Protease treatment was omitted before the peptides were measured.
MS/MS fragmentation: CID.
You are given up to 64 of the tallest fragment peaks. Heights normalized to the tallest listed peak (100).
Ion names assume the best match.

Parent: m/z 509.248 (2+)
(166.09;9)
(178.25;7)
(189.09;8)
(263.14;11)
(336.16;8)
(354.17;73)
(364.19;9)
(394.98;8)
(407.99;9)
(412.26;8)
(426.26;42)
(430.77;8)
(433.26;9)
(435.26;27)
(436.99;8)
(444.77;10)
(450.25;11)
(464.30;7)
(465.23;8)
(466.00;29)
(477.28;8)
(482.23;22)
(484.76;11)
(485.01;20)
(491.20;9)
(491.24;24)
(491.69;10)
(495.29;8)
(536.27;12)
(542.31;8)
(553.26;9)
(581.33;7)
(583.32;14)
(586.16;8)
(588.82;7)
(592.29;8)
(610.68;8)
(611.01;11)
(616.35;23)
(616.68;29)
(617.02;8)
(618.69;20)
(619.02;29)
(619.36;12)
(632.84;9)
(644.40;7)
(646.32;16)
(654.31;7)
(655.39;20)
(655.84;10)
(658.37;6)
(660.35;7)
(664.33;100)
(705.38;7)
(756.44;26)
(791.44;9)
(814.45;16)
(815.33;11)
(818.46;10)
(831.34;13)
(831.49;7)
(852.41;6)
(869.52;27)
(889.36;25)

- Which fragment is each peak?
  664.33 is b6; 354.17 is y3; 482.23 is y4; 646.32 is b6-18; 536.27 is b5; 553.26 is y5; 364.19 is b3; 166.09 is y1; 465.23 is b4; 336.16 is y3-18; 654.31 is y6; 852.41 is b8

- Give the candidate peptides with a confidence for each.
  #1 YSITAQSTF | 99%